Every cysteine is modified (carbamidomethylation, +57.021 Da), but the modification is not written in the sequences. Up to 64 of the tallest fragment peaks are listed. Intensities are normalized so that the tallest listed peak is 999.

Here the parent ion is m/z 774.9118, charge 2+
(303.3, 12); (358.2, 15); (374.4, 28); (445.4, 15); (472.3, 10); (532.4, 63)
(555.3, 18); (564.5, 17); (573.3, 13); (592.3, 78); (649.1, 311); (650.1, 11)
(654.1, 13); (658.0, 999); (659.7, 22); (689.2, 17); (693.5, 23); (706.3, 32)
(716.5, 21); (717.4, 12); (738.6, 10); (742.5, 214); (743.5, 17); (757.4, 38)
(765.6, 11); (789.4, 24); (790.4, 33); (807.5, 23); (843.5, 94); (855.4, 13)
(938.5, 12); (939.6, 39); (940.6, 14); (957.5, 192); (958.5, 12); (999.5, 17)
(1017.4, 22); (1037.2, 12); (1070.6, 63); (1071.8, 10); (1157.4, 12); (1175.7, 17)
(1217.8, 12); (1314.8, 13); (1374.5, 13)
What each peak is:
374.4	y3
532.4	y5
742.5	y7
843.5	y8
957.5	y9
1070.6	y10
658.0	y12²⁺
693.5	y13²⁺
592.3	b5
706.3	b6
807.5	b7
1017.4	b9
939.6	y9-H2O
649.1	y12-H2O²⁺
789.4	b7-H2O
790.4	b7-NH3
743.5	y7 iso1
958.5	y9 iso1
1071.8	y10 iso1
Candidate: YAPFLNTPISAAQR
Certainty: high
Chemical formula: C71H109N19O20
Intensity explained: 85%

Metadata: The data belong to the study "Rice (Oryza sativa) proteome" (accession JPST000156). Sample source (organism): Oryza sativa. Experimental condition: material: undifferentiated cultured cells; extract: tryptic digest. Digestion protease: trypsin. Source instrument: LTQ Orbitrap. Fragment m/z values are accurate only to about 0.5.